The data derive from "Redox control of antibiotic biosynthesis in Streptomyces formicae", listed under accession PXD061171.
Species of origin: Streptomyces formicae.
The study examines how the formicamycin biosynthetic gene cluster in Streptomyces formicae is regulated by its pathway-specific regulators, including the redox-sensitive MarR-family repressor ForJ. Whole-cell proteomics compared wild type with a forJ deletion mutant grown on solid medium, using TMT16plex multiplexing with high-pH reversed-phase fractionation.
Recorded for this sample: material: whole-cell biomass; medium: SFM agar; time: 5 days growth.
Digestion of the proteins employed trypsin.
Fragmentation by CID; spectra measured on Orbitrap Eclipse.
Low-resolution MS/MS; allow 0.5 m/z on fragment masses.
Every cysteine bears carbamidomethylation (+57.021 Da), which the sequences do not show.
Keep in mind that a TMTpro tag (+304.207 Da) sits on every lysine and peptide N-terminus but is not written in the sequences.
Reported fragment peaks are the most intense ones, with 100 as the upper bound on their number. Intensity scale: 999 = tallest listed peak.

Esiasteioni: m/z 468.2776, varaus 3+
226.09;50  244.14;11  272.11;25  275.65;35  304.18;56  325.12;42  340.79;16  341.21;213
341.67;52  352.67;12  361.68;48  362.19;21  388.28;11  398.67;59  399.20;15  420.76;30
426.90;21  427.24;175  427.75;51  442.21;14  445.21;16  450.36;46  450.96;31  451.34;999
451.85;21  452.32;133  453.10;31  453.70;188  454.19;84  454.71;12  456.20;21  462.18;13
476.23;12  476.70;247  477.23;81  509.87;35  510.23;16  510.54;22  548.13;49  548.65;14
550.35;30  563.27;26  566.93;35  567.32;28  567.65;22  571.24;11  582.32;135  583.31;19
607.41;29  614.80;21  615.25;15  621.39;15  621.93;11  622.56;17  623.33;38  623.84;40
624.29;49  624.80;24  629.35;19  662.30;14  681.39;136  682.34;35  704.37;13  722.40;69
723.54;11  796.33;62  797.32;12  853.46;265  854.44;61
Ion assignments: y1 +K (451.34), y2 +V (550.35), y3 +G (607.41), y4 +D (722.40), y4^2 (361.68), b2 +NY (582.32), b3 +V (681.39), b3^2 (341.21), b4 +D (796.33), b4^2 (398.67), b5 +G (853.46), b5^2 (427.24), b6^2 +V (476.70), b2+i (583.31), b3+i (682.34), y4+i (723.54), b4+i (797.32), b5+i (854.44)
Putative IDs:
* NYVDGVK [very high, 99%]
Calculated mass: 1401.8113 Da
Precursor error: -0.2 ppm
Bond coverage: 5 of 6
Protein: Branched-chain amino acid ABC transporter, amino acid-binding protein (KY5_1964, A0A291Q5U5)
Protein positions: 75-81
Taxon: Streptomyces formicae
Precursor neutral mass: 1401.811 Da
Residues whose order the peaks leave open: N1-Y2